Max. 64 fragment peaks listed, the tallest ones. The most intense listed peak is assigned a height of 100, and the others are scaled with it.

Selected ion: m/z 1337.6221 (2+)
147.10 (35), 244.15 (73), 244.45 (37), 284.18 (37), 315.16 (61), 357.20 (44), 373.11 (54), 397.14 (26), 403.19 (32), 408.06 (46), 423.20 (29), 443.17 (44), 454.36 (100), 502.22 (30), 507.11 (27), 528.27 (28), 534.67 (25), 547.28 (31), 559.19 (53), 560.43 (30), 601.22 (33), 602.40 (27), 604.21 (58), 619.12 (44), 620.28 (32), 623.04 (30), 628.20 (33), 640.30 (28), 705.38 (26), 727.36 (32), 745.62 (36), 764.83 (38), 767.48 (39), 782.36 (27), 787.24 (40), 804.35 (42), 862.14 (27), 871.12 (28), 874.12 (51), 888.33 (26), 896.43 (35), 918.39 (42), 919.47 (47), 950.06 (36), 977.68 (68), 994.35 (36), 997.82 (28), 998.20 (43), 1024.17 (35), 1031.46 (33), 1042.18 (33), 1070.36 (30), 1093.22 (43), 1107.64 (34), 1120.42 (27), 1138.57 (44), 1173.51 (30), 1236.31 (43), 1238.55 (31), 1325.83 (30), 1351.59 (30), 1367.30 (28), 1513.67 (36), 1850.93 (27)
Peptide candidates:
- GSAQDGFATTVEC[Carbamidomethyl]IVGYDYGEPIPK (0.90)
Modifications: carbamidomethylation on C13 | Precursor error: +1.0 ppm | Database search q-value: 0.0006 | Measured neutral mass: 2673.230 Da | Order not shown by the fragments: G1-V15, G16-Y17, D18-Y19, G20-E21
Assignments: 147.10 y1, 244.15 y2, 357.20 y3, 454.36 y4, 640.30 y6, 918.39 y8, 919.47 b10-NH3, 1120.42 y10-H2O, 1138.57 y10

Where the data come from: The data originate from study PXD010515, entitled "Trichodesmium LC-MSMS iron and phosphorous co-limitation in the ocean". The sample was taken from Trichodesmium erythraeum IMS101. Experimental condition: strain: IMS101. Cleavage enzyme: trypsin. The data come from Orbitrap Fusion. The fragment scans are low resolution (about ±0.5 m/z).